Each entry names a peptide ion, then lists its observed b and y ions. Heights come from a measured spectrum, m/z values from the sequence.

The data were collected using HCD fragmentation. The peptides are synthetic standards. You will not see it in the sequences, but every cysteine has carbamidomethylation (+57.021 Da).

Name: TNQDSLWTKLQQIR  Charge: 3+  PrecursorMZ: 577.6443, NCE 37
175.119	30	y1
216.098	39	b2
272.664	1	y4++
288.203	12	y2
329.206	2	y5++
344.156	3	b3
393.253	21	y6++
416.262	24	y3
443.777	26	y7++
459.183	1	b4
536.817	40	y8++
544.320	70	y4
546.215	1	b5
593.359	9	y9++
636.875	16	y10++
657.404	100	y5
694.388	13	y11++
758.418	4	y12++
785.499	56	y6
815.439	1	y13++
886.547	86	y7
1072.626	44	y8
1185.710	5	y9
1272.742	5	y10
1387.769	2	y11

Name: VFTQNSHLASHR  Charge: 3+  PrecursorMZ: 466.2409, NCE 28
175.119	6	y1
247.144	10	b2
292.169	1	y5++
312.178	2	y2
348.192	1	b3
360.699	2	y6++
399.210	7	y3
404.215	2	y7++
461.236	8	y8++
470.247	15	y4
525.265	8	y9++
575.789	100	y10++
583.331	12	y5
649.323	43	y11++
720.390	6	y6
807.422	5	y7
921.465	9	y8
1049.524	1	y9

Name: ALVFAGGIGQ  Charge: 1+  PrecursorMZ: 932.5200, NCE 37
147.076	20	y1
185.128	100	b2
204.098	67	y2
284.197	95	b3
317.182	6	y3
431.265	11	b4
559.324	4	b6
616.345	10	b7

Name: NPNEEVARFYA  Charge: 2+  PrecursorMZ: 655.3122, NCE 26
212.103	27	b2
253.118	17	y2
326.146	6	b3
400.187	5	y3
455.188	14	b4
455.723	9	b8++
529.257	19	b9++
549.764	3	y9++
556.288	19	y4
584.231	9	b5
598.291	100	y10++
610.788	15	b10++
627.325	50	y5
683.299	6	b6
726.393	36	y6
754.337	3	b7
855.436	50	y7
910.438	10	b8
984.479	59	y8
1057.506	12	b9
1098.521	36	y9
1195.574	3	y10

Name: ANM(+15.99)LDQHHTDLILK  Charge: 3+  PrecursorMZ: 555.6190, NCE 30
147.113	95	y1
186.087	70	b2
187.144	13	y3++
260.197	68	y2
333.123	22	b3
420.253	24	y7++
486.365	19	y4
488.782	28	y8++
552.812	17	y9++
590.246	21	b10++
610.325	76	y10++
646.788	23	b11++
666.867	100	y11++
702.440	33	y6
703.330	15	b12++
740.385	86	y12++
797.406	33	y13++
839.499	37	y7

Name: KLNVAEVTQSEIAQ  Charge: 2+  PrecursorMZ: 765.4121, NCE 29
147.076	93	y1
218.114	100	y2
242.186	2	b2
331.198	12	y3
356.229	3	b3
428.250	6	b8++
455.298	12	b4
460.240	2	y4
492.280	5	b9++
526.335	12	b5
535.796	9	b10++
547.272	4	y5
600.317	11	b11++
655.377	19	b6
656.859	4	b12++
675.331	2	y6
692.378	2	b13++
754.446	36	b7
776.378	4	y7
855.493	14	b8
875.447	1	y8
983.552	16	b9
1070.584	8	b10
1199.627	45	b11
1312.711	23	b12
1383.748	13	b13

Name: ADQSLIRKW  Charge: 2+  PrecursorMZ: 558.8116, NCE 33
187.071	24	b2
205.097	10	y1
301.692	1	y4++
315.130	13	b3
333.192	10	y2
358.234	2	y5++
401.750	5	y6++
402.162	11	b4
456.767	42	b8++
465.780	38	y7++
489.293	33	y3
515.246	4	b5
523.293	30	y8++
602.377	52	y4
628.330	1	b6
715.461	45	y5
784.431	8	b7
802.493	100	y6
912.526	14	b8
930.552	26	y7
1045.579	4	y8

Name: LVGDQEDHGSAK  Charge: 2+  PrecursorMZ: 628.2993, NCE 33
147.113	11	y1
213.160	30	b2
218.150	8	y2
270.181	5	b3
305.182	5	y3
362.203	13	y4
385.208	4	b4
436.199	5	y8++
493.712	6	y9++
499.262	20	y5
522.223	56	y10++
571.757	34	y11++
614.289	11	y6
743.332	10	y7
871.390	11	y8
894.395	4	b8
986.417	6	y9
1038.449	3	b10
1043.439	100	y10
1109.486	3	b11
1142.507	7	y11

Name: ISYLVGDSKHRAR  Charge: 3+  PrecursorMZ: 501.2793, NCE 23
175.119	1	y1
201.123	25	b2
270.162	1	y4++
364.187	10	b3
377.725	8	y6++
435.239	5	y7++
463.749	48	y8++
477.271	6	b4
482.261	1	b9++
513.284	72	y9++
569.826	49	y10++
576.339	3	b5
651.357	100	y11++
694.873	90	y12++
754.443	1	y6

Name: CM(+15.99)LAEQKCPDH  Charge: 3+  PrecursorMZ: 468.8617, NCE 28
156.077	100	y1
264.597	12	y4++
271.104	18	y2
308.073	51	b2
328.645	14	y5++
368.156	75	y3
392.674	15	y6++
421.157	30	b3
457.195	18	y7++
492.194	32	b4
492.714	62	y8++
519.214	6	b8++
528.187	69	y4
549.256	82	y9++
621.237	17	b5
622.774	23	y10++
656.282	26	y5
784.341	10	y6
913.383	8	y7
984.420	9	y8